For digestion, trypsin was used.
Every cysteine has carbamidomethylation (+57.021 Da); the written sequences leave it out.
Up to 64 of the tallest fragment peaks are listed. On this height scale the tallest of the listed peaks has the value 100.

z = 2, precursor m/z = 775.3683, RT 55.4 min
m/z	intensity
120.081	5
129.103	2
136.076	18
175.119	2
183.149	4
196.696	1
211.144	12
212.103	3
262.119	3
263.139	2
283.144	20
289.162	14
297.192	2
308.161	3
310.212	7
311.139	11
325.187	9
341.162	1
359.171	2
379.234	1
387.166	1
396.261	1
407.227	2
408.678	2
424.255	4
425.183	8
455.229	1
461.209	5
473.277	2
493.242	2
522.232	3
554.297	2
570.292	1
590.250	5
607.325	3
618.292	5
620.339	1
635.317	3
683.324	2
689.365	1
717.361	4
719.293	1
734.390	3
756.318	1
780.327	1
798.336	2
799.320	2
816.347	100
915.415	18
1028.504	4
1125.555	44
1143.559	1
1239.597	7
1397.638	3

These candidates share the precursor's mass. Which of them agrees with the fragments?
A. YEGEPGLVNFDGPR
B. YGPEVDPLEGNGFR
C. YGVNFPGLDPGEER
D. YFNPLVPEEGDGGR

D; YFNPLVPEEGDGGR.

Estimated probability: 99%
Interpreted peaks: 175.119 y1, 289.162 y3, 461.209 y5, 590.250 y6, 719.293 y7, 816.347 y8, 408.678 y8^2+, 915.415 y9, 1028.504 y10, 1125.555 y11, 1239.597 y12, 311.139 b2, 425.183 b3, 522.232 b4, 635.317 b5, 734.390 b6, 387.166 y4-NH3, 798.336 y8-H2O, 799.320 y8-NH3, 618.292 b5-NH3, 717.361 b6-NH3, 283.144 a2, 607.325 a5, 183.149 internal-PL-CO, 211.144 internal-PL, 212.103 internal-NP, 262.119 internal-FN, 310.212 internal-PLV, 325.187 internal-NPL, 359.171 internal-FNP, 424.255 internal-NPLV, 120.081 imm(F), 136.076 imm(Y)